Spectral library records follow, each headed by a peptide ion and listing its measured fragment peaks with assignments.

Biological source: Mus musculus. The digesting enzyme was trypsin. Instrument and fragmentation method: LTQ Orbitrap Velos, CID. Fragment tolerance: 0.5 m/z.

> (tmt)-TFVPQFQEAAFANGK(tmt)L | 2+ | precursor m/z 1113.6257
376.3 <27>
478.3 <103> b2
488.4 <42>
549.5 <37> a3
577.4 <165> b3
601.4 <26>
603.4 <31>
802.5 <32> b5
878.4 <53> y6
886.3 <35>
924.4 <25>
949.6 <65>
950.5 <30>
954.8 <38>
1019.0 <38>
1020.6 <32> y8
1042.2 <58>
1046.2 <33>
1048.0 <125> b15^2+
1049.2 <71>
1057.2 <33>
1064.4 <27>
1070.6 <37>
1071.5 <1000>
1072.5 <81>
1074.3 <37>
1075.8 <26>
1077.3 <35>
1078.6 <41>
1080.9 <38>
1085.6 <28>
1090.7 <40>
1092.1 <155>
1093.3 <43>
1096.6 <74>
1097.5 <992>
1098.5 <106>
1104.8 <57>
1133.9 <25>
1149.6 <42> y9
1179.4 <31>
1202.6 <27>
1206.7 <43> b8
1229.1 <69>
1233.4 <44>
1243.3 <45>
1247.8 <47>
1248.5 <38>
1264.1 <30>
1274.7 <34>
1277.6 <47>
1285.7 <98>
1286.9 <30>
1348.7 <30> b10
1405.0 <31>
1424.9 <37> y11
1437.9 <34>
1495.6 <30> b11
1518.8 <26>
1566.8 <27> b12
1632.9 <38> y13-17
1649.9 <389> y13
1650.9 <103> y13 isotope
1651.8 <66>
Conf.: firm

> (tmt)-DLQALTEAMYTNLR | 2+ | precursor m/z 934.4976
345.3 <56> b1
376.3 <70>
586.3 <83> b3
628.2 <60>
657.3 <89> b4
739.0 <85>
770.3 <71> b5
773.5 <46>
775.3 <69>
776.5 <50>
782.6 <84>
791.6 <51>
793.3 <54>
810.5 <48>
839.8 <110>
863.2 <55>
868.3 <99> y7
871.4 <78> b6
872.3 <49> b6 isotope
881.3 <48>
889.8 <80>
890.6 <79>
895.4 <52>
901.2 <67>
903.7 <90>
906.6 <54>
912.1 <150>
913.0 <1000>
914.0 <127>
916.6 <89>
917.5 <94>
918.9 <58>
921.8 <62>
925.8 <262>
926.5 <57>
982.5 <121> b7-18
983.4 <46>
993.1 <47>
994.5 <55>
996.5 <52>
997.5 <84> y8
1000.5 <79> b7
1013.0 <71>
1023.6 <51>
1024.7 <69>
1029.7 <63>
1044.4 <200>
1049.8 <71>
1050.6 <63>
1071.5 <71> b8
1076.6 <87>
1077.9 <52>
1079.2 <47>
1082.4 <123>
1087.6 <174>
1088.7 <97>
1098.4 <122> y9
1124.0 <47>
1202.6 <64> b9
1211.6 <76> y10
1282.5 <114> y11
1523.7 <53> y13
1712.8 <56>
1713.8 <65>
Conf.: firm

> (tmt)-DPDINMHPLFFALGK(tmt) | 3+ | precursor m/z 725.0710
345.2 <118> b1
376.2 <85> y1
433.3 <625> y2
434.4 <91> y2 isotope
513.1 <203> y7^2+
526.9 <352> b7^2+
527.5 <147>
546.3 <427> y3
547.4 <138> y3 isotope
557.3 <234> b3
561.3 <108> y8^2+
562.0 <100>
575.3 <141> b8^2+
576.2 <83>
614.4 <82>
617.4 <402> y4
618.5 <215> y4 isotope
621.1 <93>
630.2 <95> y9^2+
632.1 <458> b9^2+
670.9 <386>
680.0 <91>
681.0 <96>
683.5 <122>
688.6 <205>
689.4 <110>
691.3 <101>
692.1 <113>
704.6 <87>
705.2 <506> b10^2+
705.9 <532>
711.0 <542>
712.7 <85>
764.6 <433> y5
765.5 <253> y5 isotope
773.0 <231>
779.2 <444> b11^2+
784.4 <149> b5
785.4 <107>
809.3 <260> y12^2+
814.7 <1000> b12^2+
815.4 <134>
816.2 <211>
841.4 <120>
871.3 <710> b13^2+
872.1 <166>
899.3 <99>
900.1 <179>
907.2 <91>
911.5 <270> y6
912.5 <221>
915.4 <833> b6 or y14^2+
916.4 <365>
964.7 <206>
1000.4 <82>
1009.1 <79>
1010.2 <88>
1021.1 <402>
1025.6 <100>
1052.4 <419> b7
1053.4 <188> b7 isotope
1054.4 <83>
1121.7 <455> y8
1122.7 <469>
Conf.: firm